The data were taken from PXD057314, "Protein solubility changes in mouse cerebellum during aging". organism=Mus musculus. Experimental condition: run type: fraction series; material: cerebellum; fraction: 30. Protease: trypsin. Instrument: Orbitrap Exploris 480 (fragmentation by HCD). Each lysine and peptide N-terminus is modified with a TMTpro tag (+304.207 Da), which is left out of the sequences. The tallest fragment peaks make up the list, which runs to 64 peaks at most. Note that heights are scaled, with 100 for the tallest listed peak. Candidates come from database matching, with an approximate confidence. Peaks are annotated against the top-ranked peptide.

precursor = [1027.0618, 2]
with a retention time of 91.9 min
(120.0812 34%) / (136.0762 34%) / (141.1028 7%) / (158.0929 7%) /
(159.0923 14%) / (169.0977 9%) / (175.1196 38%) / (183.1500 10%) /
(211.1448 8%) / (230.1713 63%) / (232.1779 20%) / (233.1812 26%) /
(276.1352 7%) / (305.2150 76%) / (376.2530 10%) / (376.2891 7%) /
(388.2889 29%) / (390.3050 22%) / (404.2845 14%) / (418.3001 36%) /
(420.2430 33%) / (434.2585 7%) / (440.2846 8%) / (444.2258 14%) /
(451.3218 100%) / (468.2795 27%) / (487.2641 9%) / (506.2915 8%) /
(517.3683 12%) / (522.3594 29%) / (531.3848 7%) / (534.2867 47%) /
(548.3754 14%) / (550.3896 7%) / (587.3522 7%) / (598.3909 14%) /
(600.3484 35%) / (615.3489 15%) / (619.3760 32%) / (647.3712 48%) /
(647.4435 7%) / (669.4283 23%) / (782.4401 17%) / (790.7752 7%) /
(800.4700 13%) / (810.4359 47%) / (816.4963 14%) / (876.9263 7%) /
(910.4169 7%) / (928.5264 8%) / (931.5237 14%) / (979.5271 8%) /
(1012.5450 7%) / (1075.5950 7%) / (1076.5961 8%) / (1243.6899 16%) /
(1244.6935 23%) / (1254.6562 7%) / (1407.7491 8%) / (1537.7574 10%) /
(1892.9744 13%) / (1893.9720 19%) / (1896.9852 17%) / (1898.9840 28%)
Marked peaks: 120.0812: imm F, 136.0762: imm Y, 305.2150: whole tag, 420.2430: b1, 444.2258: internal PAFQ, 451.3218: y1, 506.2915: a2, 522.3594: y2, 534.2867: b2, 619.3760: a3, 647.3712: b3, 669.4283: y3, 782.4401: a4, 800.4700: y4, 810.4359: b4, 928.5264: y5, 1075.5950: y6, 1076.5961: y6+i, 1243.6899: y8, 1244.6935: y8+i
Possible identities:
1) DNIYPAFQMFAK - secure, 99%
Error: +4.4 ppm; Backbone bonds with an ion: 10 of 11; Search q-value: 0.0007; Protein: Solute carrier family 12 member 2 (Slc12a2, P55012); Protein's organism: Mus musculus; Measured neutral mass: 2052.109 Da; Stretches of unproven order: P5-A6